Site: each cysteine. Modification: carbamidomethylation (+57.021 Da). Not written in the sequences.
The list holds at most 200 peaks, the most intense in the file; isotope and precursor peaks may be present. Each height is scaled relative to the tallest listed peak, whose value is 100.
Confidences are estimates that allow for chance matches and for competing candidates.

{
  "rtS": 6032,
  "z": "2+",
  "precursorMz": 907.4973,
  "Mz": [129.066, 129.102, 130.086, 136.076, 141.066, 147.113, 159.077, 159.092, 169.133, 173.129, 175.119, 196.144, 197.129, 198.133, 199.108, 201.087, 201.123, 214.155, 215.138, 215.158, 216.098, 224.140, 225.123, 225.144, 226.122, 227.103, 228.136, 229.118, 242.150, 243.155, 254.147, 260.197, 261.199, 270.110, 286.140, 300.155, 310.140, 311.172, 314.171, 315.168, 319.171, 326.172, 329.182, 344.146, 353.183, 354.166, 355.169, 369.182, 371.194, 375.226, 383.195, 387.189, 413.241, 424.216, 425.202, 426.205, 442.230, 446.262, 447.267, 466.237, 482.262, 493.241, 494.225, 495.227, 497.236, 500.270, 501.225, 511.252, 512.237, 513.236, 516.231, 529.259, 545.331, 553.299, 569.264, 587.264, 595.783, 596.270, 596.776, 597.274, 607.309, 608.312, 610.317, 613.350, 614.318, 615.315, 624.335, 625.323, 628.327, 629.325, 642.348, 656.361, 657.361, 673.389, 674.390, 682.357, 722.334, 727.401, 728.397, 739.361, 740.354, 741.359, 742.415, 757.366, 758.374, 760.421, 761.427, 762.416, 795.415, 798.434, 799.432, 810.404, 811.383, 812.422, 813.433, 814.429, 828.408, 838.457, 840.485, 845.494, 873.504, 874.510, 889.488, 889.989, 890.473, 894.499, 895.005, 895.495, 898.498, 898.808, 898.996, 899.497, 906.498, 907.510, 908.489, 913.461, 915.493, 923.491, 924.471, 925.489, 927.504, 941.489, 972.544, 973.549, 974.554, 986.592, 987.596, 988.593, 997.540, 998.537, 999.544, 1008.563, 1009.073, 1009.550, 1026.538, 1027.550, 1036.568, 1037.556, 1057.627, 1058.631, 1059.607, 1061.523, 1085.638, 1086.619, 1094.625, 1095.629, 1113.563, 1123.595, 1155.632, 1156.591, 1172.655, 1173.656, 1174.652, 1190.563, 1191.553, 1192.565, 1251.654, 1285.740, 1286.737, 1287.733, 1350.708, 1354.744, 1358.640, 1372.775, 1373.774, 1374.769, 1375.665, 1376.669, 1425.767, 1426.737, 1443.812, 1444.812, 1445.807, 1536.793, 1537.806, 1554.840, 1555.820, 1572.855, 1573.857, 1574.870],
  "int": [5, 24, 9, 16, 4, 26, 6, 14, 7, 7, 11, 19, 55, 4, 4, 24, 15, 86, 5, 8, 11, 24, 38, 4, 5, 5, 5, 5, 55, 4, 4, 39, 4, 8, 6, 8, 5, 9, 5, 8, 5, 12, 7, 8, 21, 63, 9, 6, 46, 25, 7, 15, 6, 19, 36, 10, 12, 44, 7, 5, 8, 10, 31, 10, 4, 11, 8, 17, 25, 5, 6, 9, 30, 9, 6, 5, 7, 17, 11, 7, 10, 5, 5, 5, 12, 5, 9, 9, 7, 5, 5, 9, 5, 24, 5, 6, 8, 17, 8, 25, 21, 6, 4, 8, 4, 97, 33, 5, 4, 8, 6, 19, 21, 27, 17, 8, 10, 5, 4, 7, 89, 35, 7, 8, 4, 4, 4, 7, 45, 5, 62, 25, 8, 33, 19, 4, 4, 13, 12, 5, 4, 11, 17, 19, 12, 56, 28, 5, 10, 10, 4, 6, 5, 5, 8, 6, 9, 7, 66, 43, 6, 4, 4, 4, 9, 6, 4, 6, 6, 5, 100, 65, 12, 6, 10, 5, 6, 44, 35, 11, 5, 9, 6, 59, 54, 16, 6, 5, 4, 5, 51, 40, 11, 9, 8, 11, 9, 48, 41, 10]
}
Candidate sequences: {"QLEASLDALLSQVADLK": 0.99}
Precursor error: -1.8 ppm; Bonds covered: 15 of 16; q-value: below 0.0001; Protein: Mediator of RNA polymerase II transcription subunit 8 (MED8, Q96G25); Organism: Homo sapiens; Residues whose order the peaks leave open: Q1-L2
Ion assignments:
1172.655: y11
760.421: y7
873.504: y8
214.155: a2
1057.627: y10
1173.656: y11 13C
354.166: b3-NH3
898.996: parent-NH3^2+
1372.775: y13
986.592: y9
242.150: b2
1373.774: y13 13C
1443.812: y14
1572.855: y15
371.194: b3
898.498: parent-H2O^2+
1285.740: y12
446.262: y4
1058.631: y10 13C
1573.857: y15 13C
1444.812: y14 13C
260.197: y2
225.123: b2-NH3
425.202: b4-NH3
1286.737: y12 13C
874.510: y8 13C
761.427: y7 13C
545.331: y5
987.596: y9 13C
147.113: y1
375.226: y3
899.497: parent-NH3^2+ 13C
512.237: b5-NH3
739.361: b7-H2O
201.087: int. EA
224.140: b2-H2O
673.389: y6
129.102: y1-H2O
353.183: b3-H2O
811.383: b8-NH3
740.354: b7-NH3
810.404: b8-H2O
424.216: b4-H2O
511.252: b5-H2O
1374.769: y13 13C2
201.123: int. SL
387.189: int. ASLD
923.491: b9-H2O
924.471: b9-NH3
442.230: b4
1174.652: y11 13C2
216.098: int. SQ
1554.840: y15-H2O
941.489: b9
1445.807: y14 13C2
1287.733: y12 13C2
426.205: b4-NH3 13C
1574.870: y15 13C2
828.408: b8
656.361: y6-NH3
311.172: int. LSQ-H2O
130.086: y1-NH3
1555.820: y15-NH3
355.169: b3-NH3 13C
1536.793: b15-H2O
1036.568: b10-H2O
624.335: b6-H2O
529.259: b5
625.323: b6-NH3
300.155: int. LDA
1537.806: b15-H2O 13C
315.168: int. SQV
215.158: a2 13C
329.182: int. LSQ
447.267: y4 13C
173.129: int. SL-CO
1037.556: b10-NH3
159.077: int. AS
413.241: int. LDAL
1123.595: b11-H2O
286.140: int. VAD
741.359: b7-NH3 13C
1155.632: y11-NH3
1251.654: b12-H2O
988.593: y9 13C2
229.118: int. LD
674.390: y6 13C
642.348: b6
314.171: int. LEA
513.236: b5-NH3 13C
228.136: int. QV
657.361: y6-NH3 13C
243.155: b2 13C
141.066: int. AS-H2O
742.415: y7-H2O
225.144: b2-H2O 13C
261.199: y2 13C

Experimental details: The analysed material came from Homo sapiens. Conditions of this sample: material: cells; extract: anti-Flag immunoprecipitation. Protease: trypsin. Instrument: Q Exactive HF, HCD.